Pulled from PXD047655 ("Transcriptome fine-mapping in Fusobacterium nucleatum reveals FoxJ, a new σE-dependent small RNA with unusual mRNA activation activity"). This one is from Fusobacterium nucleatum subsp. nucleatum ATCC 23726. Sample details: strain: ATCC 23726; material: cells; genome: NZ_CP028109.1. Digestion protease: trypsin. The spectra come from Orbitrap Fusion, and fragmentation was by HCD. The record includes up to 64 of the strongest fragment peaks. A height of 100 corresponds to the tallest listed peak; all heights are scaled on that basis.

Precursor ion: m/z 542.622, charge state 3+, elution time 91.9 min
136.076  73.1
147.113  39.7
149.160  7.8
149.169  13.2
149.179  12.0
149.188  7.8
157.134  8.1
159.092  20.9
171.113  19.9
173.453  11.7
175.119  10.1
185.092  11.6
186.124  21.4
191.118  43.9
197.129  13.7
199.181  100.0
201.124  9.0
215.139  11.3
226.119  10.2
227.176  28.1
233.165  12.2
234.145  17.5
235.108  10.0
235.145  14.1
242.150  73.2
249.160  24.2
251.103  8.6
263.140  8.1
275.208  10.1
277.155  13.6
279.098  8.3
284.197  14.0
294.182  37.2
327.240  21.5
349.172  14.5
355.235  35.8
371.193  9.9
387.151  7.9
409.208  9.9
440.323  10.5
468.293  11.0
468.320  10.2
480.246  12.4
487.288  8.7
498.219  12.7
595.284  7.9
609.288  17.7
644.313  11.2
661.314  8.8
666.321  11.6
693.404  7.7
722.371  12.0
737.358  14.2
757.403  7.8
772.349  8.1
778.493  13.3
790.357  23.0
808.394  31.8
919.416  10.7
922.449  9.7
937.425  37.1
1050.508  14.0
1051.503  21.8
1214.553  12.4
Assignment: LLGKYEEALEADFK
Conf.: 0.99
Other possibilities: n/a
Mods: none; Monoisotopic mass: 1624.8348 Da; Matched intensity: 34%; Cleavages seen: 11 of 13; Protein match: Tetratricopeptide repeat protein (HMPREF0397_0477, D5RB92); Protein's organism: Fusobacterium nucleatum; Observed mass: 1624.844 Da
Interpreted peaks:
- Imm-Y, 136.076
- y1, 147.113
- a2, 199.181
- b2, 227.176
- y2-NH3, 277.155
- b3, 284.197
- y2, 294.182
- y3, 409.208
- y4, 480.246
- y5, 609.288
- y6, 722.371
- y8, 922.449
- y9, 1051.503
- y10, 1214.553